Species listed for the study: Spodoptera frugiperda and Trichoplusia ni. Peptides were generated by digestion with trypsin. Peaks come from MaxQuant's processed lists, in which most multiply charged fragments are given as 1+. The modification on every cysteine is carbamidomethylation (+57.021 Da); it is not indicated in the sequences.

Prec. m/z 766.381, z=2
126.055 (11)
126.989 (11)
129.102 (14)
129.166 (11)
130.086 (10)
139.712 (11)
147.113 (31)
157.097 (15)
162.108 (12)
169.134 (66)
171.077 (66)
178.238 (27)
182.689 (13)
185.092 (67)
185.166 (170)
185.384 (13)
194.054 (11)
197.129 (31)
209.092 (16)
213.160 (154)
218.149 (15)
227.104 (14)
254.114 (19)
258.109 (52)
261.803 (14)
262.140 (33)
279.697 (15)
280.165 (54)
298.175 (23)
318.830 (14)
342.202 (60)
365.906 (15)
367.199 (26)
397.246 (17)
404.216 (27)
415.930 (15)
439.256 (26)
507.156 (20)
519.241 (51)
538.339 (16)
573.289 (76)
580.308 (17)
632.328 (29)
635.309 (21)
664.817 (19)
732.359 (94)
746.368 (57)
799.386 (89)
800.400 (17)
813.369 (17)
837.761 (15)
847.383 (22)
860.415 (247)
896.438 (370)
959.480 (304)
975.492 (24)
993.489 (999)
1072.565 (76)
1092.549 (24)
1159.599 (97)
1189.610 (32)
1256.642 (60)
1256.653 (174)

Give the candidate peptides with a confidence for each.
STSPSIVNNIDDAAK (prob. 99%)

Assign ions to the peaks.
129.10 (y1-18), 130.09 (y1-17), 147.11 (y1), 171.08 (b2-18), 218.15 (y2), 258.11 (b3-18), 280.17 (internal PSI-18), 298.18 (internal PSI), 397.25 (internal PSIV), 404.22 (y4), 519.24 (y5), 573.29 (b6), 580.31 (y11^2), 632.33 (y6), 746.37 (y7), 860.42 (y8), 959.48 (y9), 1072.57 (y10), 1159.60 (y11), 1256.65 (y12)